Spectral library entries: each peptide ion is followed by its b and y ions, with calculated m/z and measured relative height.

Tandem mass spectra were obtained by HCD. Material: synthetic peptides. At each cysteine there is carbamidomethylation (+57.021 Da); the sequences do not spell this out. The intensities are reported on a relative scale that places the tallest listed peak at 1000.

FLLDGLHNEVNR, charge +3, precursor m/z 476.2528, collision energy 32
(175.119, 80) y1
(261.160, 210) b2
(289.162, 60) y2
(384.691, 460) y6^2
(388.230, 80) y3
(441.233, 70) y7^2
(469.744, 390) y8^2
(517.273, 120) y4
(527.257, 1000) y9^2
(583.799, 710) y10^2
(631.316, 450) y5
(640.341, 80) y11^2
(768.375, 280) y6
(881.459, 30) y7
(938.480, 50) y8
(1053.507, 130) y9

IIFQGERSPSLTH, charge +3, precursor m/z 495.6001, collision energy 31
(156.077, 540) y1
(227.175, 180) b2
(257.124, 190) y2
(370.208, 20) y3
(492.249, 130) y9^2
(554.293, 20) y5
(556.278, 140) y10^2
(629.812, 1000) y11^2
(641.325, 10) y6
(686.354, 220) y12^2
(983.490, 50) y9
(1115.584, 20) b10

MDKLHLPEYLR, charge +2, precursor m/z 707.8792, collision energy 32
(175.119, 140) y1
(247.075, 20) b2
(375.170, 110) b3
(451.266, 80) y3
(464.256, 110) y7^2
(482.750, 10) b8^2
(488.254, 280) b4
(520.798, 50) y8^2
(580.309, 40) y4
(584.846, 160) y9^2
(625.313, 160) b5
(642.359, 60) y10^2
(677.362, 1000) y5
(738.397, 190) b6
(790.446, 500) y6
(927.505, 790) y7
(964.492, 20) b8
(1040.589, 240) y8
(1127.555, 20) b9
(1168.684, 10) y9
(1283.711, 10) y10